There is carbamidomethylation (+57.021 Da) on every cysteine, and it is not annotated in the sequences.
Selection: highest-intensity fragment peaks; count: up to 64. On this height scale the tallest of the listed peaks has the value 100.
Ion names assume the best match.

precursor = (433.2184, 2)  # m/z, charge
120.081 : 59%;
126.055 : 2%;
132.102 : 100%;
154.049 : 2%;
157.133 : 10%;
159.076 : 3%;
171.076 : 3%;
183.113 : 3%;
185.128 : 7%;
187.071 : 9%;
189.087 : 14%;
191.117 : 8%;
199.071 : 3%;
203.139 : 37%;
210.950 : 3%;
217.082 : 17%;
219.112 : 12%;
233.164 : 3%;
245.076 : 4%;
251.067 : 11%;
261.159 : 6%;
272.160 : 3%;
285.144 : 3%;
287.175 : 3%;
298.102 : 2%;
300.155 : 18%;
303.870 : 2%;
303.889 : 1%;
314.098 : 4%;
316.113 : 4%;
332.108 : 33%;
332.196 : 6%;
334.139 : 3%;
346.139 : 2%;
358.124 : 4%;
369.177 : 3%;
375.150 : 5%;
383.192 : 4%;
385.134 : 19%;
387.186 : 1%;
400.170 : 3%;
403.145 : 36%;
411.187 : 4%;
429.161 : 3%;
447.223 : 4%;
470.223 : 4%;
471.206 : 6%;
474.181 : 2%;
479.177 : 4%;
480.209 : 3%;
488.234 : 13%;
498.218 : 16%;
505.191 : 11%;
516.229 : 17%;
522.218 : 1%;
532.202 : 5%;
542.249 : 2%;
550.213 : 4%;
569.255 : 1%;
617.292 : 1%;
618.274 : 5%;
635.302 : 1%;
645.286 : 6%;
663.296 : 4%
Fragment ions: 132.102 -> y1, 203.139 -> y2, 217.082 -> b2, 332.108 -> b3, 403.145 -> b4, 516.229 -> b5, 663.296 -> b6, 185.128 -> y2-H2O, 332.196 -> y3-H2O, 199.071 -> b2-H2O, 314.098 -> b3-H2O, 385.134 -> b4-H2O, 498.218 -> b5-H2O, 645.286 -> b6-H2O, 189.087 -> a2, 375.150 -> a4, 488.234 -> a5, 635.302 -> a6, 159.076 -> int(DA-CO), 187.071 -> int(DA), 191.117 -> int(FA-CO), 219.112 -> int(FA), 233.164 -> int(LF-CO), 245.076 -> int(ED), 261.159 -> int(LF), 298.102 -> int(EDA-H2O), 300.155 -> int(DAL), 316.113 -> int(EDA), 447.223 -> int(DALF), 120.081 -> F immonium
Best hit: SEDALFAL
ID confidence: high
Modifications: none
Chemical formula: C39H60N8O14
Calculated mass: 864.4229 Da
Precursor error: -0.8 ppm
Cleavages seen: 6 of 7

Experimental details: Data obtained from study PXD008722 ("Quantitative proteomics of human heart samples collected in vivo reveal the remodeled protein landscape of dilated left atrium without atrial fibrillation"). The analysed material came from Homo sapiens. Recorded for this sample: material: right atrium biopsy; clinical group: mitral valve regurgitation; fraction: 9. The enzyme used for digestion was trypsin. For these measurements the instrument was Q Exactive and fragmentation was done by HCD.